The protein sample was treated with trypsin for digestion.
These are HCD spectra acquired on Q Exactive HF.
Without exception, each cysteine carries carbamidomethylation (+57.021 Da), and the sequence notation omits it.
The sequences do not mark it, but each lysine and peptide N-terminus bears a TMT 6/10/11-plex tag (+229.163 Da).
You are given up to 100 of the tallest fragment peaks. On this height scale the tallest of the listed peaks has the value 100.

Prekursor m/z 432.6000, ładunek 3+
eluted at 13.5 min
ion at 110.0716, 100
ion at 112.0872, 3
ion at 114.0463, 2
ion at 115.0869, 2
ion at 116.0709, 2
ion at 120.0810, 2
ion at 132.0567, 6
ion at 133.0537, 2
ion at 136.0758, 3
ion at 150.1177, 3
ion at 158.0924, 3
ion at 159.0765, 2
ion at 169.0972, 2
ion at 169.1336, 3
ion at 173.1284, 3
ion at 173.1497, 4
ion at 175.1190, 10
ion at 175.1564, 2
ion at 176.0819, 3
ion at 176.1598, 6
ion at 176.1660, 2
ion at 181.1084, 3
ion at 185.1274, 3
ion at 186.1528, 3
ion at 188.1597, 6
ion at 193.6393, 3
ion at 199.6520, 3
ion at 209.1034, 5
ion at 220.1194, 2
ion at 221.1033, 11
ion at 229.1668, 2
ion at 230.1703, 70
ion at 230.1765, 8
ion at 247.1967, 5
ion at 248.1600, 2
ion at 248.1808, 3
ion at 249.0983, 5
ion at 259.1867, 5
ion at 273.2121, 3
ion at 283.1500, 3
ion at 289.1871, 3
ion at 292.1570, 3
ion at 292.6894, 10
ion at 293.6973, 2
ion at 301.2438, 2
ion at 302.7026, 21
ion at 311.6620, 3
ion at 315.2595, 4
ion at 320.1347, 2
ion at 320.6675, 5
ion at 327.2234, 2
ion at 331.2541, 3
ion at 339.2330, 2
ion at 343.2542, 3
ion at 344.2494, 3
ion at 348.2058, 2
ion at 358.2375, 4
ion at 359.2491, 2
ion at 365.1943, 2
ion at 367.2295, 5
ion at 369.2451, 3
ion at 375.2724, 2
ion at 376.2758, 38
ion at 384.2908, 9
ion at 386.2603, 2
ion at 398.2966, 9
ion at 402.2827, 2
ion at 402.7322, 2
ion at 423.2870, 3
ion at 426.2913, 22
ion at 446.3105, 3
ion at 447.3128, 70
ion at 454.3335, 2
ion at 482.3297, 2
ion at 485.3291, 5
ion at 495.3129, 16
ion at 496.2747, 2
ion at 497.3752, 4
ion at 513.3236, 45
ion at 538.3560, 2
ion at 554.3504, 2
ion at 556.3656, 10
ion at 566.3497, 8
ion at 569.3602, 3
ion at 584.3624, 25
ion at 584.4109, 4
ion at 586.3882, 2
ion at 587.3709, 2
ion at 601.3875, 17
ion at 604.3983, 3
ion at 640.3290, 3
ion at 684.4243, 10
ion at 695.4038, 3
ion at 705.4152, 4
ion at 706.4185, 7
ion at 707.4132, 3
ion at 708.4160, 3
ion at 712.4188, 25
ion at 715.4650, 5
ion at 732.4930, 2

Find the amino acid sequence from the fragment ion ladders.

Precursor record: m/z 432.6000 | charge 3+ | neutral mass 1294.778 Da.

In the b series, reading runs from the N-terminus and begins at a proton (1.007):
b1 327.2234: +326.2161 = P with the terminal +229.16
b2 426.2913: +99.0679 = V
b3 513.3236: +87.0323 = S
b4 584.3624: +71.0388 = A
b5 712.4188: +128.0564 = Q
Difference between MH+ less water and the last b ion: 565.36 = residues left unassigned

These singly charged ions give only part of the sequence: PVSAQ[565.36 Da].

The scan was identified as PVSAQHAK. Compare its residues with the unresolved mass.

- HAK[TMT6plex]: calculated 565.354, observed 565.36
Calculated mass 1294.776 Da; observed 1294.778 Da.

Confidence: 99%
Peak labels:
imm(H)	110.07
int SA	159.08
int HA-CO	181.11
int HA	209.10
intact tag	230.17
y3++	292.69
b1	327.22
y4-NH3++	348.21
y1-NH3	359.25
y1	376.28
a2	398.30
b2	426.29
y2	447.31
a3	485.33
b3-H2O	495.31
b3	513.32
a4	556.37
b4-H2O	566.35
b4	584.36
a5	684.42
b5	712.42